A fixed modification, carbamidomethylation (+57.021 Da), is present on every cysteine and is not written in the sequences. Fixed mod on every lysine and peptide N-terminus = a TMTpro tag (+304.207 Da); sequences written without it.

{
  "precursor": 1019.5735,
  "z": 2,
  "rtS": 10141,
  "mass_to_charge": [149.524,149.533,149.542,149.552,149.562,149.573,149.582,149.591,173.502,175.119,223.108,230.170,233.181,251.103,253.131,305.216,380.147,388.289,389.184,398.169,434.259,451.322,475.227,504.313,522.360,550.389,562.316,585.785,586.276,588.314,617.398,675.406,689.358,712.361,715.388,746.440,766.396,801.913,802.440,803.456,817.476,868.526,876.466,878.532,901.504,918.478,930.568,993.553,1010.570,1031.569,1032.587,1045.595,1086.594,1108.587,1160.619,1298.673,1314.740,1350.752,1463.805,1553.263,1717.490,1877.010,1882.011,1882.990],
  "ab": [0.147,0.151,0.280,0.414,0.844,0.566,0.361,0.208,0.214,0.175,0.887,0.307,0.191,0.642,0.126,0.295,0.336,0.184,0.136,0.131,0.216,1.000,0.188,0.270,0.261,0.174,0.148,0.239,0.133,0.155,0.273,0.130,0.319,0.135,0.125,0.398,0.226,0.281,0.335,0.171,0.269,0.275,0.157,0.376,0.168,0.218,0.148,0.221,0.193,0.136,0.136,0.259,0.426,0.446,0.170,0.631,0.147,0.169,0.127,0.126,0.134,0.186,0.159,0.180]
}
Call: GAAIEALN[+0.9840]DGELQK (confidence 99%)
Intensity explained: 25%
Cleavages seen: 8 of 13
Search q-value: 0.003
Source protein: Hsc70-interacting protein (St13, Q99L47)
Location: 118-131
Measured neutral mass: 2037.132 Da
Order taken from the database: G1-A3, G10-Q13
Assignments: 451.322 (y(1)), 878.532 (y(5)), 993.553 (y(6)), 1108.587 (y(7)), 504.313 (b(3)), 617.398 (b(4)), 746.440 (b(5)), 817.476 (b(6)), 930.568 (b(7)), 1045.595 (b(8)), 1160.619 (b(9)), 1010.570 (precursor-H2O^2+), 305.216 (whole tag)

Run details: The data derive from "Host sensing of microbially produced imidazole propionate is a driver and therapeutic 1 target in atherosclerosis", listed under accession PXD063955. The sample was prepared from Mus musculus. The study tests whether the microbial metabolite imidazole propionate (ImP) drives atherosclerosis through the imidazoline-1 receptor in myeloid cells. Mouse bone marrow-derived macrophages and embryonic fibroblasts were treated in vitro with or without ImP (10 µM), with or without the receptor antagonist AGN192403, for 3 h, then analysed by proteomics and phosphoproteomics. The proteins underwent trypsin digestion. Instrument: Orbitrap Fusion, HCD.